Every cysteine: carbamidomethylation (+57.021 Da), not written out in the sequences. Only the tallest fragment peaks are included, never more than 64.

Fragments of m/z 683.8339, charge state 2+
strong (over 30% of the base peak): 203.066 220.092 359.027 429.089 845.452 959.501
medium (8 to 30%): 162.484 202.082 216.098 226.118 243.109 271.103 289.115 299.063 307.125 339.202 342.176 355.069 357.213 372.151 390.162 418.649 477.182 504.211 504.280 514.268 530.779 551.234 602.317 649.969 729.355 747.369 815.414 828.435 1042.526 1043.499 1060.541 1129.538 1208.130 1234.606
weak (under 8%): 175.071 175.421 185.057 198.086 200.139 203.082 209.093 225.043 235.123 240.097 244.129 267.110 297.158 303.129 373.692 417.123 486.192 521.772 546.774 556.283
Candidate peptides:
- DKLFNQVNTSSN [secure]
PTMs: none
Error: +0.6 ppm
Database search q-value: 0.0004
Protein match: COP9 signalosome complex subunit 5 (LOC113042404, A0A6P6JC57)
Position in protein: 323-334
Observed mass: 1365.653 Da
Annotation:
* 220.092 = y2+
* 203.066 = y2-NH3+
* 845.452 = b7+
* 959.501 = b8+
* 504.280 = b4+
* 307.125 = y3+
* 339.202 = b3-H2O+
* 226.118 = b2-H2O+
* 1042.526 = b9-H2O+
* 828.435 = b7-NH3+
* 216.098 = int. NT
* 729.355 = b6-NH3+
* 202.082 = y2-H2O+
* 1060.541 = b9+
* 357.213 = b3+
* 342.176 = int. NQV
* 1234.606 = b11+
* 243.109 = int. NQ
* 504.211 = y5-H2O+
* 530.779 = b9++
* 390.162 = y4-H2O+
* 289.115 = y3-H2O+
* 373.692 = b6++
* 244.129 = b2+
* 303.129 = int. NTS
* 521.772 = b9-H2O++
* 198.086 = int. NT-H2O
* 175.071 = int. SS

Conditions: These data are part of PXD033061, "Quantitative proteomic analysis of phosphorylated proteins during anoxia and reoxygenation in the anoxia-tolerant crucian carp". Sample: Carassius carassius. Conditions of this sample: material: brain; extract: phosphopeptides (TiO2 enrichment). Cleaved with trypsin. The instrument in this experiment was Q Exactive.